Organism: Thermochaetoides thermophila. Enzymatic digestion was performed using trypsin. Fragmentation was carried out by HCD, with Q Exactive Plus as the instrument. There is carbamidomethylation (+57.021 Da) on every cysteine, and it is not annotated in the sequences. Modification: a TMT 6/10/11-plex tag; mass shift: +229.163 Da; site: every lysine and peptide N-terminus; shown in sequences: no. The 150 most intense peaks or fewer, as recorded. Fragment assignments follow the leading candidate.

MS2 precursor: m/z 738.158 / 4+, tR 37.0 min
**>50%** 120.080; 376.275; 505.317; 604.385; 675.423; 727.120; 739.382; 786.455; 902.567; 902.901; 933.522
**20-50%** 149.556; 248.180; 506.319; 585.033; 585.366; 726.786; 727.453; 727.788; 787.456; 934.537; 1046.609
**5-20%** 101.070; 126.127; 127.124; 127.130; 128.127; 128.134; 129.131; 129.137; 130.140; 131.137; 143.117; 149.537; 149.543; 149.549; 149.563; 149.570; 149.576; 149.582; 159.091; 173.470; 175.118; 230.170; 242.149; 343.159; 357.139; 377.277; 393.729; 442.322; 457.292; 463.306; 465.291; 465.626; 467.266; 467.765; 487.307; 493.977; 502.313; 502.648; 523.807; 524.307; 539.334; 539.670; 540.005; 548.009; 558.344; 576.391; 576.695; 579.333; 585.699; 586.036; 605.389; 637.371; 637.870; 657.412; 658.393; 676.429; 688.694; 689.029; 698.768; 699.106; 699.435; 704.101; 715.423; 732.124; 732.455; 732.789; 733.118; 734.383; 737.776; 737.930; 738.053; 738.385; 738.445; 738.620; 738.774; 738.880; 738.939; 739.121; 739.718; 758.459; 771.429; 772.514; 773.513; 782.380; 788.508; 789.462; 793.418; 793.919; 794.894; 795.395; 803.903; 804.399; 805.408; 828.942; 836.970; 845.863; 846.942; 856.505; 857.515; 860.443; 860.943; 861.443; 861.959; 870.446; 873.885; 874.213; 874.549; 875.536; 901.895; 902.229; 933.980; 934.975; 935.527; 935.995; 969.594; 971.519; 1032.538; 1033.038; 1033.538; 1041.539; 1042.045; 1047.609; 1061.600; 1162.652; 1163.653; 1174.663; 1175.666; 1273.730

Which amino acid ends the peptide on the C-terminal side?
Lysine, symbol K.

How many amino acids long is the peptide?
It contains 24 residues.

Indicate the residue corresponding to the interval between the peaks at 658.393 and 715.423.
The gap comes to 57.030. The residue that fits is glycine (G), residue mass 57.021.

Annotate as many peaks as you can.
376.275 is y1 +K, 505.317 is y2 +E, 604.385 is y3 +V, 675.423 is y4 +A, 788.508 is y5 +L, 875.536 is y6 +S, 1061.600 is y8 +GE, 1162.652 is y9 +T, 442.322 is b2 +IV, 658.393 is b4 +TD, 715.423 is b5 +G, 786.455 is b6 +A, 933.522 is b7 +F, 1046.609 is b8 +L, 1174.663 is b9 +Q, 1273.730 is b10 +V, 487.307 is y2-H2O, 657.412 is y4-H2O, 758.459 is a6, 242.149 is internal LQ, 343.159 is internal QVD, 101.070 is Q immonium, 120.080 is F immonium, 230.170 is intact tag, 126.127 is reporter, 127.124 is reporter, 127.130 is reporter, 128.127 is reporter, 128.134 is reporter, 129.131 is reporter, 129.137 is reporter, 130.140 is reporter, 131.137 is reporter, 377.277 is y1+i, 506.319 is y2+i, 605.389 is y3+i, 676.429 is y4+i, 787.456 is b6+i, 1047.609 is b8+i, 1163.653 is y9+i, 1175.666 is b9+i

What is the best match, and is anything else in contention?
IVTDGAFLQVDQSAITGESLAVEK
Confidence: very strong

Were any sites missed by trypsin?
No missed sites.

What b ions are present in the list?
b2, b4, b5, b6, b7, b8, b9 and b10.

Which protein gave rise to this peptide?
Plasma membrane ATPase (CTHT_0008510, G0S027, Chaetomium thermophilum), residues 213 to 236.

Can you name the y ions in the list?
y1, y2, y3, y4, y5, y6, y8 and y9.